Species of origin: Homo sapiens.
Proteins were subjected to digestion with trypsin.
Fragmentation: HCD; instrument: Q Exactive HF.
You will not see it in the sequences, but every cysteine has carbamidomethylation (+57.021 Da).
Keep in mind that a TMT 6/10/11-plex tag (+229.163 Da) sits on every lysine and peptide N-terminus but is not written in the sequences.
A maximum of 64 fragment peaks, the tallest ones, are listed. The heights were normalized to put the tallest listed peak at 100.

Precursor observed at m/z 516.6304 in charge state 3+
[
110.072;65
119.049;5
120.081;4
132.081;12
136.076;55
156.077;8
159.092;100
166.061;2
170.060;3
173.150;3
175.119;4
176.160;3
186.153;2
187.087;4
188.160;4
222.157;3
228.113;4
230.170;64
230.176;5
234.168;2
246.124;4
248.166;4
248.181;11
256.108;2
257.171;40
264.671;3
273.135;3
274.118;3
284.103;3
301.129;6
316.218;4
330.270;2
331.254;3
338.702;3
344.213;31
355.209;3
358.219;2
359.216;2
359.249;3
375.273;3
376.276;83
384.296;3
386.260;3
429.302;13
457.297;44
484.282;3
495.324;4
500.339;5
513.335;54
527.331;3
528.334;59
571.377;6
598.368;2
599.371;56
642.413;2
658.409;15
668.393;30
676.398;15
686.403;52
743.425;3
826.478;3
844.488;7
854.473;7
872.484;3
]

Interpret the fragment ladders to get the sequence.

The precursor is at m/z 516.6304, its charge is 3+, and its neutral mass is 1546.869 Da.

y series, C-terminal residue first, counted from water plus a proton (19.018):
y1 376.276: +357.258 = K(+229.16)
y2 513.335: +137.059 = H
y3 676.398: +163.063 = Y
From the last y ion to the intact peptide (MH+): 871.48 = a gap (residues unknown)

b series (read from the N-terminus; start 1.007, a proton):
b1 344.213: +343.206 = N with the terminal +229.16
b2 457.297: +113.084 = L/I
b3 528.334: +71.037 = A
b4 599.371: +71.037 = A
b5 686.403: +87.032 = S
b6 872.484: +186.081 = W
From the final b ion to the whole peptide (MH+ minus water): 657.38 = a gap (residues unknown)

We match the spectrum to NLAASWYHK, calculated mass 1546.866 Da. The masses do not tell L from I, so that choice is not read from the ladders.

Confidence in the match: high
Marked peaks: 376.276 is y1, 513.335 is y2, 257.171 is y2(2+), 676.398 is y3, 338.702 is y3(2+), 344.213 is b1, 457.297 is b2, 528.334 is b3, 599.371 is b4, 686.403 is b5, 872.484 is b6, 359.249 is y1-17, 495.324 is y2-18, 668.393 is b5-18, 854.473 is b6-18, 316.218 is a1, 429.302 is a2, 500.339 is a3, 571.377 is a4, 658.409 is a5, 844.488 is a6, 246.124 is SW-28 internal, 256.108 is SW-18 internal, 273.135 is YH-28 internal, 274.118 is SW internal, 301.129 is YH internal, 110.072 is immonium H, 136.076 is immonium Y, 159.092 is immonium W, 230.170 is tag ion